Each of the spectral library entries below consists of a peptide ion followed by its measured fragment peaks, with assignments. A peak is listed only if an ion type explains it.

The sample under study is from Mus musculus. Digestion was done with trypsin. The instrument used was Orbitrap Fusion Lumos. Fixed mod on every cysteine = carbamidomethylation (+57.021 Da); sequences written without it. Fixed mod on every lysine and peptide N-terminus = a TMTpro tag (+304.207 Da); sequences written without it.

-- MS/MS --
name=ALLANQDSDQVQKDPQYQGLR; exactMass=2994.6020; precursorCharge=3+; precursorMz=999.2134
m/e  norm. int.  label
101.0704  0.03  immonium Q
158.0925  0.01  y1-NH3
175.1197  0.09  y1
186.0871  0.01  internal-AN
226.1177  0.02  internal-PQ
305.2168  0.09  whole tag
328.1988  0.01  y3-NH3
345.2267  0.03  y3
348.2563  0.04  a1
376.2533  0.17  b1
389.1828  0.01  internal-PQY
461.3355  0.02  a2
473.2856  0.03  y4
489.3375  0.16  b2
517.2441  0.01  internal-PQYQ
548.3398  0.01  internal-KD
574.4261  0.02  a3
602.4219  0.14  b3
619.3170  0.02  y5-NH3
636.3435  0.03  y5
673.4616  0.11  b4
676.3992  0.03  internal-QKD
768.9277  0.01  y10++
775.4703  0.02  internal-VQKD
787.5024  0.05  b5
844.4380  0.06  y7-NH3
861.4614  1.00  y7
882.4875  0.02  y12++
915.5575  0.02  b6
976.5007  0.04  y8
983.5208  0.02  y14++
1030.6058  0.04  b7
1068.0864  0.02  b14++
1068.5845  0.03  b14++ isotope
1232.6555  0.03  b9
1360.7267  0.02  b10
1408.8024  0.01  y9
1459.7855  0.01  b11
1536.8375  0.01  y10
Chance of being right: 99%

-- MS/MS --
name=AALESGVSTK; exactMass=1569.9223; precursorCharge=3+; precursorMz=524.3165
m/e  norm. int.  label
102.0553  0.33  immonium E
117.0663  0.01  internal-SG-CO
145.0611  0.03  internal-SG
157.0984  0.02  internal-GV
161.0928  0.06  internal-ST-CO
169.0985  0.01  internal-VS-H2O
171.0772  0.04  internal-ST-H2O
187.1088  0.03  internal-VS
189.0880  0.04  internal-ST
226.1203  0.02  internal-SGV-H2O
243.1353  0.04  internal-LE
244.1306  0.05  internal-SGV
276.6885  0.04  y2++
305.2167  0.09  whole tag
311.2011  0.04  y3-H2O++
348.2578  0.04  a1
376.2531  0.27  b1
419.2956  0.04  a2
447.2905  1.00  b2
451.3215  0.61  y1
532.3799  0.10  a3
534.3606  0.02  y2-H2O
552.3688  0.37  y2
560.3745  0.96  b3
621.3954  0.07  y3-H2O
639.4014  0.69  y3
661.4222  0.07  a4
689.4169  0.43  b4
738.4750  0.03  y4
758.4415  0.04  b5-H2O
776.4481  0.20  b5
805.4801  0.04  a6
815.4616  0.20  b6-H2O
833.4715  0.55  b6
882.5232  0.02  y6
Chance of being right: 99%

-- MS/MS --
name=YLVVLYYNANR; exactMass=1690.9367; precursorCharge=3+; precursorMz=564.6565
m/e  norm. int.  label
136.0760  1.00  immonium Y
305.2161  0.40  whole tag
468.2818  0.60  b1
581.3642  0.99  b2
637.3111  0.47  y5
680.4301  0.95  b3
779.5031  0.42  b4
800.3622  0.42  y6
913.4521  0.24  y7
Chance of being right: 99%

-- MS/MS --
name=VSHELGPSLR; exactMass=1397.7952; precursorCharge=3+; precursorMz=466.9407
m/e  norm. int.  label
102.0554  0.08  immonium E
110.0717  1.00  immonium H
112.0873  0.03  immonium R-NH3
155.0815  0.02  internal-GP
158.0930  0.08  y1-NH3
173.1298  0.06  internal-SL-CO
175.1196  0.20  y1
185.0914  0.02  internal-PS
197.1041  0.04  internal-SH-CO
201.1246  0.03  internal-SL
224.1028  0.03  internal-GPS-H2O
225.1002  0.04  internal-SH
236.6486  0.02  y4++
239.1159  0.04  internal-HE-CO
242.1142  0.04  internal-GPS
267.1095  0.02  internal-HE
271.1777  0.04  y2-NH3
288.2032  0.03  y2
305.2164  0.09  whole tag
305.6861  0.06  b3-H2O++
314.6917  0.16  b3++
354.1423  0.02  internal-SHE
370.2083  0.03  b4-H2O++
375.2362  0.03  y3
376.2916  0.06  a1
379.2131  0.12  b4++
404.2848  0.22  b1
455.2617  0.06  y4-NH3
463.3247  0.03  a2
464.2640  0.02  b6++
472.2905  0.09  y4
473.3066  0.14  b2-H2O
491.3170  0.55  b2
512.2846  0.07  y5-NH3
529.3111  0.33  y5
600.3841  0.03  a3
610.3670  0.02  b3-H2O
625.3727  0.03  y6-NH3
628.3751  0.07  b3
642.3953  0.30  y6
753.4296  0.05  y7-H2O
757.4218  0.02  b4
771.4386  0.20  y7
908.4960  0.02  y8
995.5298  0.06  y9
Chance of being right: 99%